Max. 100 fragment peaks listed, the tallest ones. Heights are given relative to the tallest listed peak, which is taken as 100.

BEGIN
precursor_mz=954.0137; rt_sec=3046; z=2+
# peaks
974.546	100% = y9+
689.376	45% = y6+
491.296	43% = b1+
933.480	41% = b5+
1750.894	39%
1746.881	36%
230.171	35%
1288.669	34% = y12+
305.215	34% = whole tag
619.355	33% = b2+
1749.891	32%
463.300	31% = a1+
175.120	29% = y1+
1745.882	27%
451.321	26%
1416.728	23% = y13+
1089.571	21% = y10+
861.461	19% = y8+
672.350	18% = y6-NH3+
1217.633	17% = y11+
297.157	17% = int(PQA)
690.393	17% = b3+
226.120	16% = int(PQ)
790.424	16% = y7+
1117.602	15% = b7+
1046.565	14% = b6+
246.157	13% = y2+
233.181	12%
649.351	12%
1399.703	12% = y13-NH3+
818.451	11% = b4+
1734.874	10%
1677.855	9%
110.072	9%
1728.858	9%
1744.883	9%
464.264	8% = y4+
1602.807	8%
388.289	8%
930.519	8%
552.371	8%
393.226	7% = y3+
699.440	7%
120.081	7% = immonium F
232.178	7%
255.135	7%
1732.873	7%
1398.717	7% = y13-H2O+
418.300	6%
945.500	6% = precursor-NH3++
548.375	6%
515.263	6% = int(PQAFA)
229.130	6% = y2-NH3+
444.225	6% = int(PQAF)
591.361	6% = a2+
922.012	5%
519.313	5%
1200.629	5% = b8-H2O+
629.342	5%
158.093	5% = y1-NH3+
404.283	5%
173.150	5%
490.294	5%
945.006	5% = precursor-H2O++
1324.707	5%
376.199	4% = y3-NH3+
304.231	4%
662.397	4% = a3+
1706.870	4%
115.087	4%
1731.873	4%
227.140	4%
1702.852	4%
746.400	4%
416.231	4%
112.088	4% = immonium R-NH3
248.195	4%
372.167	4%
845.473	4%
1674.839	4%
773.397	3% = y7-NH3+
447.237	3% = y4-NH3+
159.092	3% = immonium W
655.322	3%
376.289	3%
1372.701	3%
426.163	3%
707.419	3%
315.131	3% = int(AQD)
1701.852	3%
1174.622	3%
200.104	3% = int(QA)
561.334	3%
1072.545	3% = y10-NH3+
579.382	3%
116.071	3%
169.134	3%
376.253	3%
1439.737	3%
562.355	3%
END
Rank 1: [TMTpro]-WQAQDLATPQAFAR (99%)
PTMs: a TMTpro tag on the N-terminus
Formula: C80[13C]7H132N22[15N]2O24
Calculated monoisotopic mass: 1906.0022 Da
Protein: NAD-dependent protein deacylase sirtuin-5, mitochondrial (Sirt5, Q8K2C6)
Organism: Mus musculus
Order not fixed by the main ion series: P9-Q10

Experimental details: Derived from Mus musculus. Experimental condition: run type: fraction series; material: liver; fraction: 48. The peptides result from digestion with trypsin. The peptide ions were fragmented by HCD; the mass spectrometer was Orbitrap Exploris 480.